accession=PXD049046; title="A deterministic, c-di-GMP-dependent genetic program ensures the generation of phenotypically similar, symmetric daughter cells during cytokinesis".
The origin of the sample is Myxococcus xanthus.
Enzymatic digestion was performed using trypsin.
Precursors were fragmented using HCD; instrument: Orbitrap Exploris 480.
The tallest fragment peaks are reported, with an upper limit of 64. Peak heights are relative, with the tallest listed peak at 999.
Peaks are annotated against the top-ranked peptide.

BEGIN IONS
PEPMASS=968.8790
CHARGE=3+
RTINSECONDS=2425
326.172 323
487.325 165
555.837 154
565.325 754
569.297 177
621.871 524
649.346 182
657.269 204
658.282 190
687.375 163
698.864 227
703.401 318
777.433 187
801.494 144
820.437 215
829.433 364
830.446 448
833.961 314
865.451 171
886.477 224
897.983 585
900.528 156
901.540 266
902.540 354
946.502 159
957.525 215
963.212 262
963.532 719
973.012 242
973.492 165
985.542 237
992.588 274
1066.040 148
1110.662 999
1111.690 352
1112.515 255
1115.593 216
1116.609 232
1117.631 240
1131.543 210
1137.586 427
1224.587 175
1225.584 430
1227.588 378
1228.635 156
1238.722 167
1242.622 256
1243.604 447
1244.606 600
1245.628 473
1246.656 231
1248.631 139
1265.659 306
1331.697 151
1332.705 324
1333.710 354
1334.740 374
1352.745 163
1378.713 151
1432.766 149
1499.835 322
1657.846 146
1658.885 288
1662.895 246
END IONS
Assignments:
- 900.528: y8
- 1110.662: y10
- 555.837: y10²⁺
- 1238.722: y11
- 1352.745: y12
- 1499.835: y13
- 1662.895: y14
- 992.588: b9
- 565.325: b10²⁺
- 621.871: b11²⁺
- 703.401: b12²⁺
- 833.961: b14²⁺
- 897.983: b15²⁺
- 946.502: b16²⁺
- 1334.740: y12-H2O
- 963.212: precursor-NH3³⁺
Possible sequences:
1. NLVRPGELIHLYFNQPIQQGSLLVR (90%)
Modifications: none; Chemical formula: C133H214N38O35; Precursor mass error: +0.6 ppm; Bond coverage: 9 of 24; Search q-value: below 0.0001; Protein: Lipoprotein (MXAN_0522, Q1DEY2); Taxon: Myxococcus xanthus; Measured neutral mass: 2903.615 Da; Residues the ladder does not order: N1-I9, Q18-R25